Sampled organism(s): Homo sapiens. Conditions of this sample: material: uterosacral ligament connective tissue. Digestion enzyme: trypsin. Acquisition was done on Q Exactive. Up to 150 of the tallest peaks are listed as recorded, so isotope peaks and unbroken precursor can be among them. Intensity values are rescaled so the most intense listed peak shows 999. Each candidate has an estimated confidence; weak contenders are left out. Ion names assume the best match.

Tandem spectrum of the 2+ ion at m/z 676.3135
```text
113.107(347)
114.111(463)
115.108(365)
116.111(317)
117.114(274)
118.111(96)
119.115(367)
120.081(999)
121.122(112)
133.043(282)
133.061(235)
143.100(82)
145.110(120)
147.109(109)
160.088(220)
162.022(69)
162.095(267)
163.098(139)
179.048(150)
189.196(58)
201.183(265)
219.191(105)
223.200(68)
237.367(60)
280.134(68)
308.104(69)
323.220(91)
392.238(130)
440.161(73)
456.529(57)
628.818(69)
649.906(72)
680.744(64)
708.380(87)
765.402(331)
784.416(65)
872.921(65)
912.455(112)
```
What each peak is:
tag reporter: 113.107
tag reporter: 114.111
tag reporter: 115.108
tag reporter: 116.111
tag reporter: 117.114
tag reporter: 118.111
tag reporter: 119.115
tag reporter: 121.122
imm(C(cam)): 133.043
y1: 133.061
y2: 280.134
b1: 392.238
y3: 440.161
b4: 708.380
b5: 765.402
b6: 912.455
Candidate: [iTRAQ8plex]-STSQGFC[Carbamidomethyl]FN
Match probability: 0.99
Mods: an iTRAQ 8-plex tag on the N-terminus and carbamidomethylation on C7
Calculated mass: 1350.6181 Da
Intensity explained: 53%
Bond coverage: 6 of 8
From protein: Septin-11 (SEPTIN11, Q9NVA2)
Measured neutral mass: 1350.612 Da
Specificity: one end was not made by the enzyme